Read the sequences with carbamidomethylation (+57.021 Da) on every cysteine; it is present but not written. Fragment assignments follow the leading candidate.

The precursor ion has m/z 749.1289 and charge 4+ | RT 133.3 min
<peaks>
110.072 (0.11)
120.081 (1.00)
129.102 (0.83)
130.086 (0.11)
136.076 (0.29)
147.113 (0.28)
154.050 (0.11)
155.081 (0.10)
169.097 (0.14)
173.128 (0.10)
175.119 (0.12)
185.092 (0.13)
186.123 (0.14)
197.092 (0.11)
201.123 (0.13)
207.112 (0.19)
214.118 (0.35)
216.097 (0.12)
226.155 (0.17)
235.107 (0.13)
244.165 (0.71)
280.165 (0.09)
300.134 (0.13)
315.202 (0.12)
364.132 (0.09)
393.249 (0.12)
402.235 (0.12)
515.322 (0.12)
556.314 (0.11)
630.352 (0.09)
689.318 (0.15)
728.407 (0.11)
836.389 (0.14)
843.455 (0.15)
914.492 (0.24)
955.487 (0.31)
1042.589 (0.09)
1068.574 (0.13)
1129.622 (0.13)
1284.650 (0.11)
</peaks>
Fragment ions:
- 120.081: imm F
- 129.102: y1-H2O
- 244.165: y2
- 214.118: int VN
- 147.113: y1
- 914.492: y9
- 207.112: a2
- 226.155: y2-H2O
- 843.455: y8
- 169.097: int AP
- 186.123: int KG
- 185.092: int PS
- 201.123: int SL
- 1129.622: y11
- 235.107: b2
- 402.235: y4
- 515.322: y5
- 315.202: y3
- 556.314: y11-H2O++
- 130.086: y1-NH3
- 728.407: y14++
- 173.128: int SL-CO
- 155.081: int GP
- 1042.589: y10
- 364.132: b3-H2O
Proposed peptide: FSM[+15.9949]PSLKGEGPEFDVNLSKANVDISAPK
Reliability: 90%
Could also be: none found
Theoretical neutral mass: 2992.4852 Da; Mass error: +0.4 ppm; Share of listed intensity explained: 73%; Cleavages seen: 11 of 27; Source protein: Neuroblast differentiation-associated protein AHNAK (AHNAK, Q09666)

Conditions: The sample comes from Homo sapiens. The digest was prepared with trypsin. The method of fragmentation was HCD.